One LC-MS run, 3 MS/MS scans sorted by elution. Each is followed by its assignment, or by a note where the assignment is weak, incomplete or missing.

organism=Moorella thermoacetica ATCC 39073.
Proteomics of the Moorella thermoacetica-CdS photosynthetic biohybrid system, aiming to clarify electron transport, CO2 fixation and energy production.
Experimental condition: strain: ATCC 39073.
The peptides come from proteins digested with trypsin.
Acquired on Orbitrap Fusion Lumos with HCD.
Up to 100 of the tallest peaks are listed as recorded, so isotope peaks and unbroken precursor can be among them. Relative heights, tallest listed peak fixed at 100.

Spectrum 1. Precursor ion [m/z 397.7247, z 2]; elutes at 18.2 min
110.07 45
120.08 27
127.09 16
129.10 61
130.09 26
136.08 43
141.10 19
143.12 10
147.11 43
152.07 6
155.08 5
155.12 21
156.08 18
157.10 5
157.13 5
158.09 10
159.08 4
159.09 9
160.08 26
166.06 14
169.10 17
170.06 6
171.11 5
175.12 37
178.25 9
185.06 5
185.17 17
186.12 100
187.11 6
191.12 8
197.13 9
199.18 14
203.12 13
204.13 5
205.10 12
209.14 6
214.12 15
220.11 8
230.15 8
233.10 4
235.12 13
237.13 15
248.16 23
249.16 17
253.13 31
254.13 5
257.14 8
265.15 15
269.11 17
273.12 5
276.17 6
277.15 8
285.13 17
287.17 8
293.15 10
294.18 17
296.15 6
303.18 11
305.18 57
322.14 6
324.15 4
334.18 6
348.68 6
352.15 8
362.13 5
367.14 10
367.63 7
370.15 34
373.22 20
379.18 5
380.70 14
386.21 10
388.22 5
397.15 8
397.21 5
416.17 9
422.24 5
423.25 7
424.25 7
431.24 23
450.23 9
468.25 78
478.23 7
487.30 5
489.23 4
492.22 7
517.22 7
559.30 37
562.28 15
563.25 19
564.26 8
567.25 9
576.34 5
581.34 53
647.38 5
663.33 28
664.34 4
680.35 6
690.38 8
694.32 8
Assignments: 129.10 y1-H2O; 130.09 y1-NH3; 136.08 immonium Y; 147.11 y1; 186.12 a2; 214.12 b2; 230.15 y2-H2O; 248.16 y2; 287.17 y3-H2O; 305.18 y3; 322.14 internal-YGT; 334.18 internal-IYG; 450.23 y4-H2O; 468.25 y4; 581.34 y5
Best hit: NVIYGTK
Conf.: 80%
Next best: another sequence or form - 20%

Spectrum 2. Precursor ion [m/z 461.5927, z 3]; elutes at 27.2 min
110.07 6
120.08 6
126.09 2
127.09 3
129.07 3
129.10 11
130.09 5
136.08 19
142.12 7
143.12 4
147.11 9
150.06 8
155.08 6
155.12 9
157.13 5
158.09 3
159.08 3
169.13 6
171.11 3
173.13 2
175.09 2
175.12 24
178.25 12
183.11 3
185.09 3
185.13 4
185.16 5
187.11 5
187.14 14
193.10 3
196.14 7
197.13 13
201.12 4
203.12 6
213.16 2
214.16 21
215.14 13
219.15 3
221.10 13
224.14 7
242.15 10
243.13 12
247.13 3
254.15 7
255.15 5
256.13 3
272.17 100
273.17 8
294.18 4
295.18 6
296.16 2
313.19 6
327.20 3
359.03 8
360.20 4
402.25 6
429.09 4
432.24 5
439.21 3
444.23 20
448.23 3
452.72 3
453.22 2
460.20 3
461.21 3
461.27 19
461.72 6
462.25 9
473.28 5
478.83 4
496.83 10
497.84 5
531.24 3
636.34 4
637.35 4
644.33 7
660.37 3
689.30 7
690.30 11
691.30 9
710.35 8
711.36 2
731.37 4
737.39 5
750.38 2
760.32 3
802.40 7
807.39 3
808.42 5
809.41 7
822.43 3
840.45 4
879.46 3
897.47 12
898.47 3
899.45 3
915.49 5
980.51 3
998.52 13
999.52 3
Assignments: 158.09 y1-NH3; 175.12 y1; 187.14 a2; 197.13 b2-H2O; 215.14 b2; 254.15 b3-H2O; 255.15 y2-NH3; 256.13 internal-TGP; 272.17 y2; 273.17 y2 13C; 460.20 internal-TDKD; 731.37 y6; 802.40 y7; 897.47 y8-H2O; 898.47 y8-H2O 13C; 915.49 y8
Best hit: ITGPVLATDKDPR
Conf.: 95%

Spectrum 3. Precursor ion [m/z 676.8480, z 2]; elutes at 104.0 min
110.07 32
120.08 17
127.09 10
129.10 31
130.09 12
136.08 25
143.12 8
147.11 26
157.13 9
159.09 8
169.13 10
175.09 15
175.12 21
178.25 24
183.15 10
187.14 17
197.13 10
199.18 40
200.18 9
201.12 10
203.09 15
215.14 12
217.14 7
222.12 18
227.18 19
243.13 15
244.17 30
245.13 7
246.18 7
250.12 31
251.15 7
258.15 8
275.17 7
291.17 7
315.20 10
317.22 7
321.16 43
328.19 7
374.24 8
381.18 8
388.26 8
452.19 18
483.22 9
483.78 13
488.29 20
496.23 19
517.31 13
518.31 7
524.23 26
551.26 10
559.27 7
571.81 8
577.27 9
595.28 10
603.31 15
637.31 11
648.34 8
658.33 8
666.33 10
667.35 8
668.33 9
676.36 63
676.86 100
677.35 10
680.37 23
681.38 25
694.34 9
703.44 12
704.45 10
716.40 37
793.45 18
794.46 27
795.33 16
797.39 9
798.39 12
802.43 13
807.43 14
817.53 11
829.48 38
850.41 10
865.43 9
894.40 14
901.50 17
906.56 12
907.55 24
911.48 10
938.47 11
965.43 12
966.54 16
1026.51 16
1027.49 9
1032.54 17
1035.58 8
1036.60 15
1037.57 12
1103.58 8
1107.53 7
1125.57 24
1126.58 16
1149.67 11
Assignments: 110.07 immonium H; 120.08 immonium F; 175.12 y1; 483.78 y8 2+; 488.29 y4; 496.23 a4; 524.23 b4; 603.31 y5; 637.31 b5; 668.33 precursor-NH3 2+; 676.86 precursor 2+; 716.40 y6; 829.48 y7; 865.43 b7; 966.54 y8
Best hit: [Gln->pyro-Glu]-QFQHLLDLAER
Conf.: 70%
Next best: another sequence or form - 30%